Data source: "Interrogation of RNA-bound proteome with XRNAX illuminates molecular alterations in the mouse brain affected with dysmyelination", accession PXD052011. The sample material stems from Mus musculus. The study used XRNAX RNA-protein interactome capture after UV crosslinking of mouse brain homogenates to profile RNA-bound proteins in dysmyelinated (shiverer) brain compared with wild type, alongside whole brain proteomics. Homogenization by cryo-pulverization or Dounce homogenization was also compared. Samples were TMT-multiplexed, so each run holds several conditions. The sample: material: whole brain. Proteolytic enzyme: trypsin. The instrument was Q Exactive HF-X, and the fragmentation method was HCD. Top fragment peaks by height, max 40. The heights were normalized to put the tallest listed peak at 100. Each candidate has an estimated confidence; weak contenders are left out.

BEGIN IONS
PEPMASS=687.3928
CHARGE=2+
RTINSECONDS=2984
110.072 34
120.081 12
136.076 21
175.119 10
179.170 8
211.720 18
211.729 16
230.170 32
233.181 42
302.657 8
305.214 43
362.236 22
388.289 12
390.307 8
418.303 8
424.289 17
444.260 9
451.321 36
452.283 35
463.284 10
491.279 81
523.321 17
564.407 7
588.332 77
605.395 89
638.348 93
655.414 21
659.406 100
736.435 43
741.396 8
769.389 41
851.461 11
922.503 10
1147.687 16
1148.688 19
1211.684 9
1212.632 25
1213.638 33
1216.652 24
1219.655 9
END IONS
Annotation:
b3 638.348
y3 605.395
y4 736.435
whole tag 305.214
b4 769.389
y1 451.321
b1 452.283
a1 424.289
b2 523.321
immonium F 120.081
y5 851.461
y6 922.503
a4 741.396
First choice: [+304.2071]-FADMPGK[+304.2071], 99%
Modifications: a TMTpro tag on the N-terminus and a TMTpro tag on K7
Elemental formula: C50[13C]14H102N10[15N]4O16S
Monoisotopic mass: 1372.7670 Da
Precursor mass error: +2.9 ppm
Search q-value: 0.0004
Protein match: WW domain-binding protein 11 (Wbp11, Q923D5)
Measured neutral mass: 1372.771 Da
Order taken from the database: P5-G6